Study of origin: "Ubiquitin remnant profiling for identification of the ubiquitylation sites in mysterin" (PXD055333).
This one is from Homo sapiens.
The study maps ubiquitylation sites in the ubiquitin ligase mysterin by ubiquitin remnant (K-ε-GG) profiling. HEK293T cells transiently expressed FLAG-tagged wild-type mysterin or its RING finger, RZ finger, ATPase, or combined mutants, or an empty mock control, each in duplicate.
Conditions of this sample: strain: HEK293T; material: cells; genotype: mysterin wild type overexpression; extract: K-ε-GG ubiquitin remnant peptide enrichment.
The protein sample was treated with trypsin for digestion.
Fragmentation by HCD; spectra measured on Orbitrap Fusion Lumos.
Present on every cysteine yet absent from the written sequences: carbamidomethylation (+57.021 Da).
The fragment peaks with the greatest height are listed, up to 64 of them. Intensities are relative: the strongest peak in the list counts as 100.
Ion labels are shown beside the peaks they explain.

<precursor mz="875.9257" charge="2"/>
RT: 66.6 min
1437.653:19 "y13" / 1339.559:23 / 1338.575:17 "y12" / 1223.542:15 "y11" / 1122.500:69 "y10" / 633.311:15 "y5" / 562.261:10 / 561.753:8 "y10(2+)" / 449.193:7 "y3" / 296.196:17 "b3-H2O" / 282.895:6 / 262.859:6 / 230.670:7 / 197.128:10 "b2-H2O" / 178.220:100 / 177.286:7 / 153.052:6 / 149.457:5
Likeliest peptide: LTVVDTPGYGDAINCR
Certainty: 0.90
Mods: only the fixed ones; Calculated mass: 1749.8356 Da; Mass error: +0.7 ppm; Intensity explained: 51%; Bond coverage: 6 of 15; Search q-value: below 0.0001; Species: Homo sapiens; Observed mass: 1749.837 Da